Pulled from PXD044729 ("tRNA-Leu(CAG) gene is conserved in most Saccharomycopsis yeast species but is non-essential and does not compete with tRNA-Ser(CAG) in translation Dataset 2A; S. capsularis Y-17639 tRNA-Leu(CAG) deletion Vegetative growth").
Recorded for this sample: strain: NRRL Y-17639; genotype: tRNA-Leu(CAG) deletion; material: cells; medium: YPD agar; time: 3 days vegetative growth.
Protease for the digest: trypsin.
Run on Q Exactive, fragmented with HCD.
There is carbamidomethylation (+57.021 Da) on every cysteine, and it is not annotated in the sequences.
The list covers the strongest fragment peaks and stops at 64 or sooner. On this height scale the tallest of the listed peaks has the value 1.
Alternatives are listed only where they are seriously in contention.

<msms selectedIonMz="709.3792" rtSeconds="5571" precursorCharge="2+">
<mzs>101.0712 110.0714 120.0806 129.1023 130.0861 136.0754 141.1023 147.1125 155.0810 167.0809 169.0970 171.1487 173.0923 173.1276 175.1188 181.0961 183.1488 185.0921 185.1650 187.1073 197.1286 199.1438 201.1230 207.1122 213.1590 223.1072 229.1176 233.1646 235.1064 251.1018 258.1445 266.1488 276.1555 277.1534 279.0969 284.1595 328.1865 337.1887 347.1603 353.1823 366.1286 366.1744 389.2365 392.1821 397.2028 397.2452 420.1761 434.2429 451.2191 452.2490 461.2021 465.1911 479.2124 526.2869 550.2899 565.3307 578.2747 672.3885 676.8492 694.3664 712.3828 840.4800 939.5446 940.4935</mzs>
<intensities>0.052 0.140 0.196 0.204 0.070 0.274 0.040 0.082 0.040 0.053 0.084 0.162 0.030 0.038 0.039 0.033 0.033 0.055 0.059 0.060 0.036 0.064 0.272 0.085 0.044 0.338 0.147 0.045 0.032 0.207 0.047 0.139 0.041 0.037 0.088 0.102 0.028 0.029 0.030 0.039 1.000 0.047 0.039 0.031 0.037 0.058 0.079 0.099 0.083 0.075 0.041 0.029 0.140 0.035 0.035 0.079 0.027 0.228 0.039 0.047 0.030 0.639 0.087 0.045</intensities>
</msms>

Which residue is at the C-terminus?
Residue: lysine (K).

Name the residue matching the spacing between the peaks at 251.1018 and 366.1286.
The separation is 115.0268, consistent with aspartate (D) at residue mass 115.0269.

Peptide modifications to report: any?
No modifications to list.

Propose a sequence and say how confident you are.
SYDLVPAPSVIEK, 99%

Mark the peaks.
129.10 → y1-H2O
130.09 → y1-NH3
136.08 → Y immonium
141.10 → internal PA-CO
147.11 → y1
167.08 → internal PS-H2O
169.10 → internal PA
185.09 → internal PS
185.17 → internal LV-CO
187.11 → internal SV
197.13 → internal VP
201.12 → internal DL-CO
213.16 → internal LV
223.11 → a2
229.12 → internal DL
251.10 → b2
258.14 → y2-H2O
266.15 → internal PAP
276.16 → y2
279.10 → internal YD
284.16 → internal PSV
328.19 → y6-NH3^2
353.18 → internal PAPS
366.13 → b3
389.24 → y3
392.18 → internal YDL
397.25 → internal PSVI
451.22 → a4
452.25 → internal PAPSV
461.20 → b4-H2O
479.21 → b4
526.29 → internal PSVIE
565.33 → internal PAPSVI
578.27 → b5
672.39 → y6
840.48 → y8
939.54 → y9

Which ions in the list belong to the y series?
y1, y2, y3, y6, y8 and y9.

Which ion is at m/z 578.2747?
The signal at m/z 578.2747 corresponds to b5, namely the first 5 residues (SYDLV), charge 1+.

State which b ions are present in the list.
b2, b3, b4 and b5.